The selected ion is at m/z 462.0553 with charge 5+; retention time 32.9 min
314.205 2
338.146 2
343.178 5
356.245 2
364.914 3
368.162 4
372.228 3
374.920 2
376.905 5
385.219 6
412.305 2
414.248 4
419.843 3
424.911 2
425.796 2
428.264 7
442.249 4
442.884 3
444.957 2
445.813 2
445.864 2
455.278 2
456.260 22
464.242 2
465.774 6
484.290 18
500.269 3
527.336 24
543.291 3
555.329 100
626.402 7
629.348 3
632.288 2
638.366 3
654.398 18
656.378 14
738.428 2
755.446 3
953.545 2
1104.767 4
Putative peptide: VIRDAVTYTEHAKRKTVTAM[Oxidation] [low]
Peaks accounted for: 555.33 b5; 456.26 int. IRDA; 484.29 b4; 654.40 b6; 626.40 a6; 385.22 int. IRD; 755.45 b7; 338.15 int. EHA; 738.43 b7-17

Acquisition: Sample from Camelus dromedarius. Sample conditions: run type: fraction series; material: supraoptic nucleus; setting: winter; extract: aqueous 2,5-dihydroxybenzoic acid extract, C18 HPLC fraction. Which protease was used? None; the peptides were measured undigested. Instrument for these spectra: impact HD.